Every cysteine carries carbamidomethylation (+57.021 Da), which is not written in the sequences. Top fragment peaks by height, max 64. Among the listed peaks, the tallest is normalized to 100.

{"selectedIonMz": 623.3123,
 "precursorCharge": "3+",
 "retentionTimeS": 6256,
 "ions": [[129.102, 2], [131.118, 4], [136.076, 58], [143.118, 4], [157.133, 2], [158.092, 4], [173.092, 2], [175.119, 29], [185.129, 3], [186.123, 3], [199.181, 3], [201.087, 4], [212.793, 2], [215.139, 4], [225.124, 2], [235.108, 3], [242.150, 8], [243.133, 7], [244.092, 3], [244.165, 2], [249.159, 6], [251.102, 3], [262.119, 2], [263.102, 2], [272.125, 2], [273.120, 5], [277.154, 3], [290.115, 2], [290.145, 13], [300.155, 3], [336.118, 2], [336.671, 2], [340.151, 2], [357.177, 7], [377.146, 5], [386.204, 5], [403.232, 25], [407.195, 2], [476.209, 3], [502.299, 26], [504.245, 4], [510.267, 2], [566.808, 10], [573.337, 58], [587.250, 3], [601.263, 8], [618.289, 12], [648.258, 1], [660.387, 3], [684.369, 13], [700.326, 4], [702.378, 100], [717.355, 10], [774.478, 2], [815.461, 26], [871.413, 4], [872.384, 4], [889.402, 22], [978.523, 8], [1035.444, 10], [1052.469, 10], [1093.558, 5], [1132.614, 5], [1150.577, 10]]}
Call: LQDFNVGDYIEAVLDR with an M+1 precursor
Reliability: highly likely, 90%
Modifications: none
Formula: C83H127N21O28
Share of listed intensity explained: 89%
Backbone bonds with an ion: 14 of 15
Protein's organism: Homo sapiens
Observed mass: 1866.915 Da (M+1 peak)
Stretches of unproven order: L1-Q2
Matched peaks: y1 at 175.119 | y2 at 290.145 | y3 at 403.232 | y4 at 502.299 | y5 at 573.337 | y6 at 702.378 | y7 at 815.461 | y8 at 978.523 | y9 at 1093.558 | y10 at 1150.577 | b2 at 242.150 | b3 at 357.177 | b4 at 504.245 | b5 at 618.289 | b6 at 717.355 | b8 at 889.402 | b9 at 1052.469 | y1-NH3 at 158.092 | y2-NH3 at 273.120 | y3-NH3 at 386.204 | y6-H2O at 684.369 | b2-NH3 at 225.124 | b3-NH3 at 340.151 | b5-NH3 at 601.263 | b6-NH3 at 700.326 | b8-NH3 at 872.384 | b9-NH3 at 1035.444 | EA-CO internal at 173.092 | EA internal at 201.087 | IE-CO internal at 215.139 | DF-CO internal at 235.108 | IE internal at 243.133 | QD internal at 244.092 | YI-CO internal at 249.159 | FN internal at 262.119 | DF internal at 263.102 | VGD internal at 272.125 | YI internal at 277.154 | EAV internal at 300.155 | GDY internal at 336.118 | DFN internal at 377.146 | imm(Y) at 136.076

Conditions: The sample originates from Homo sapiens. The sample: material: lung tissue; clinical group: adjacent non-malignant lung tissue; method: nanoLC-MS/MS, Q Exactive Plus, data-dependent, label-free. Proteins were subjected to digestion with trypsin. Fragmentation was done with HCD.